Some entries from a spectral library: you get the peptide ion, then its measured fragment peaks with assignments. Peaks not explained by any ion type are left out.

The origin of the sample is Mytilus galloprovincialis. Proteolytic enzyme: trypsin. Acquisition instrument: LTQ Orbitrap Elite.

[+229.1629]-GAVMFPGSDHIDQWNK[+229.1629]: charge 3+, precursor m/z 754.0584
101.071 7 Q immonium
110.071 100 H immonium
120.081 27 F immonium
230.170 79 cleaved tag
357.142 15 internal PGSD
358.229 14 b2
376.276 29 y1
429.307 6 a3
457.297 48 b3
490.319 20 y2
494.198 12 internal PGSDH
560.342 11 a4
588.338 93 b4
676.398 26 y3
707.411 17 a5
735.405 91 b5
787.432 13 y4-NH3
804.454 24 y4
889.479 6 b7
919.483 47 y5
1091.535 85 b9
Chance of being right: 0.99

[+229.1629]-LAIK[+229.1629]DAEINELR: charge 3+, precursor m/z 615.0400
102.054 7 E immonium
175.119 32 y1
230.170 100 cleaved tag
288.203 27 y2
315.258 17 a1
343.255 29 b1
414.291 13 b2
527.376 5 b3
644.370 17 y5
773.412 8 y6
844.449 41 y7
959.471 12 y8
Chance of being right: 0.99

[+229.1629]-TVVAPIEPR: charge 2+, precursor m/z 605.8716
102.055 6 E immonium
112.087 6 R-NH3 immonium
158.092 11 y1-NH3
175.119 39 y1
230.170 55 cleaved tag
255.145 35 y2-NH3
272.171 100 y2
303.223 8 a1
331.218 24 b1
340.187 7 internal PIE
384.190 4 y3-NH3
402.290 8 a2
412.274 4 b2-H2O
430.286 37 b2
501.358 9 a3
529.354 43 b3
572.397 6 a4
600.391 81 b4
611.351 12 y5
682.387 9 y6
697.444 7 b5
781.455 22 y7
782.529 5 a6
810.528 20 b6
880.522 22 y8
911.572 6 a7
939.571 19 b7
Chance of being right: 0.99

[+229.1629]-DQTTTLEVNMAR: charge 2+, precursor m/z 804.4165
175.119 26 y1
230.170 49 cleaved tag
345.197 28 b1
473.254 13 b2
590.308 21 y5
776.399 17 b5
889.479 29 b6
1018.532 62 b7
1034.523 33 y9
1246.619 25 y11-NH3
1263.629 100 y11
Chance of being right: 0.99

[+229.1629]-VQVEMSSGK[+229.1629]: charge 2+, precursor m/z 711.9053
101.071 5 Q immonium
230.170 100 cleaved tag
301.244 29 a1
329.238 31 b1
376.276 9 y1
429.303 10 a2
433.299 13 y2
457.297 45 b2
520.330 10 y3
528.370 12 a3
556.364 17 b3
607.360 22 y4
657.412 5 a4
685.408 36 b4
738.403 19 y5
816.446 11 b5
849.436 5 y6-H2O
867.445 35 y6
875.488 7 a6
903.478 10 b6
966.510 15 y7
1047.535 6 b8
1077.546 9 y8-NH3
1094.574 22 y8
Chance of being right: 0.99